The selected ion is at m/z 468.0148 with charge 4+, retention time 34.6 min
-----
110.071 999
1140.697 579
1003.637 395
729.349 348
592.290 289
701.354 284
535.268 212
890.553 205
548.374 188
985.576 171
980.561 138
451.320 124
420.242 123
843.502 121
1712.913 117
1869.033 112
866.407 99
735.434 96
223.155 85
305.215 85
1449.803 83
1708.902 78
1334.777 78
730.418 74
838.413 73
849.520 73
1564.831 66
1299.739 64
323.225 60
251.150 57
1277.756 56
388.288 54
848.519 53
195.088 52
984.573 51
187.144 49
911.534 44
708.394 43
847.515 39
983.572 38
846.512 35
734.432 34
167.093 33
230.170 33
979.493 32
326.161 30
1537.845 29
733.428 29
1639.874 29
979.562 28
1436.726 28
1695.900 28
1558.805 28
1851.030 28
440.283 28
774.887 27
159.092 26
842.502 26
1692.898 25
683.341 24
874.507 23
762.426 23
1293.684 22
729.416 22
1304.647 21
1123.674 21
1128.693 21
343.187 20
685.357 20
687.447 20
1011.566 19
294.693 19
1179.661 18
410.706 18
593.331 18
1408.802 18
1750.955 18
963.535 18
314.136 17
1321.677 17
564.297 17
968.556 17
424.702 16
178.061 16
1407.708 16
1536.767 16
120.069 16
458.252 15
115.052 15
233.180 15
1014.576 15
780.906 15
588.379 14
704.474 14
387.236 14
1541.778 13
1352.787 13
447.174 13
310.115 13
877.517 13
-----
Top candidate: [TMTpro]-DDGHHIWRPK[TMTpro] - 99%
Precursor error: -0.1 ppm
Cleavages seen: 9 of 9
Residues whose order the peaks leave open: none
Fragment matches: 451.320 is y1 | 548.374 is y2 | 704.474 is y3 | 890.553 is y4 | 1003.637 is y5 | 1140.697 is y6 | 1277.756 is y7 | 1334.777 is y8 | 1449.803 is y9 | 420.242 is b1 | 535.268 is b2 | 592.290 is b3 | 729.349 is b4 | 866.407 is b5 | 979.493 is b6 | 1321.677 is b8 | 687.447 is y3-NH3 | 1123.674 is y6-NH3 | 424.702 is b5-H2O^2 | 1304.647 is b8-NH3 | 701.354 is b9-NH3^2 | 564.297 is a3 | 838.413 is a5 | 1293.684 is a8 | 1869.033 is p | 167.093 is int GH-CO | 195.088 is int GH | 223.155 is int HI-CO | 251.150 is int HI | 310.115 is int DGH | 343.187 is int WR | 447.174 is int DGHH | 593.331 is int HIWR | 110.071 is H immonium | 159.092 is W immonium | 305.215 is intact tag

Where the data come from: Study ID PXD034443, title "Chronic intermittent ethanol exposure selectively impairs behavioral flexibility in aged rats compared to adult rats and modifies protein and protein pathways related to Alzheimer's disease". The sample was sourced from Rattus norvegicus. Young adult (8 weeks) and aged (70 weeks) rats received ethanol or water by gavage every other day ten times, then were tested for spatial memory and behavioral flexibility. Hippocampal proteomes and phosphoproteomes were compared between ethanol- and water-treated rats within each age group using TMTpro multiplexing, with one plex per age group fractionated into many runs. Proteins were subjected to digestion with trypsin. Which instrument? Q Exactive HF.